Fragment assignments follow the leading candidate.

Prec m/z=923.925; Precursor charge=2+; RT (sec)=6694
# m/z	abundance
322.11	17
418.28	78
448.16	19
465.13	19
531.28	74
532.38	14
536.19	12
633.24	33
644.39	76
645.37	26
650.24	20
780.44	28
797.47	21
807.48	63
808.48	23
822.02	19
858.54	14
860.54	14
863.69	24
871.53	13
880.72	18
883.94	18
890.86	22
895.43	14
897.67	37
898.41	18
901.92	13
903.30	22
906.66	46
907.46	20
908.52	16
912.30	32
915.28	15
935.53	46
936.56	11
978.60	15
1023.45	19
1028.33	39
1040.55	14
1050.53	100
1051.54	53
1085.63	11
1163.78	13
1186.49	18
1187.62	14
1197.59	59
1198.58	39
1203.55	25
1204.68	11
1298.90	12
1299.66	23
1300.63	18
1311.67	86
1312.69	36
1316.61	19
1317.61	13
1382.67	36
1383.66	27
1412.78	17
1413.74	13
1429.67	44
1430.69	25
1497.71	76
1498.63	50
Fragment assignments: 418.28 = y3 +NER, 531.28 = y4 +I, 644.39 = y5 +L, 807.48 = y6 +Y, 935.53 = y7 +Q, 1050.53 = y8 +D, 1197.59 = y9 +F, 1311.67 = y10 +N, 1382.67 = y11 +A, 1497.71 = y12 +D, 465.13 = b3 +WYD, 536.19 = b4 +A, 650.24 = b5 +N, 797.47 = b6 +F, 912.30 = b7 +D, 1040.55 = b8 +Q, 1203.55 = b9 +Y, 1316.61 = b10 +L, 1429.67 = b11 +I, 822.02 = y13-H2O 2+, 633.24 = b5-NH3, 780.44 = b6-NH3, 895.43 = b7-NH3, 1023.45 = b8-NH3, 1186.49 = b9-NH3, 322.11 = a2, 532.38 = y4 iso1, 645.37 = y5 iso1, 808.48 = y6 iso1, 936.56 = y7 iso1, 1051.54 = y8 iso1, 1187.62 = b9-NH3 iso1, 1198.58 = y9 iso1, 1204.68 = b9 iso1, 1312.69 = y10 iso1, 1317.61 = b10 iso1, 1383.66 = y11 iso1, 1430.69 = b11 iso1, 1498.63 = y12 iso1
Match: WYDANFDQYLINER (prob. 99%)
Share of listed intensity explained: 74%
Bonds covered: 10 of 13
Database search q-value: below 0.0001
Protein: Acetyltransferase (NWMN_2455, A0A0H3KIZ0)
Residues: 12-25
Species: Staphylococcus aureus
Residues the ladder does not order: W1-Y2, N12-R14

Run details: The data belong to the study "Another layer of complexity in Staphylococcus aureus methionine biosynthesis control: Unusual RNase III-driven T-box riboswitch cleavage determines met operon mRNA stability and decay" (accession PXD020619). Species of origin: Staphylococcus aureus subsp. aureus str. Newman. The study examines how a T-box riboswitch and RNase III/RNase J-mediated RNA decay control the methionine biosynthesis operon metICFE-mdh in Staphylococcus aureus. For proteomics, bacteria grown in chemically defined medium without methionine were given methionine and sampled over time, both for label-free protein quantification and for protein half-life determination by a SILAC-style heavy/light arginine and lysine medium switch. The sample: strain: Newman; material: cells; medium: chemically defined medium without methionine; treatment: methionine addition after methionine deprivation; dose: 10 mM methionine; time: 240 min after methionine addition; method: Orbitrap Elite, label-free. Digestion was done with trypsin. MS2 fragmentation method: CID. Fragment m/z values are accurate only to about 0.5.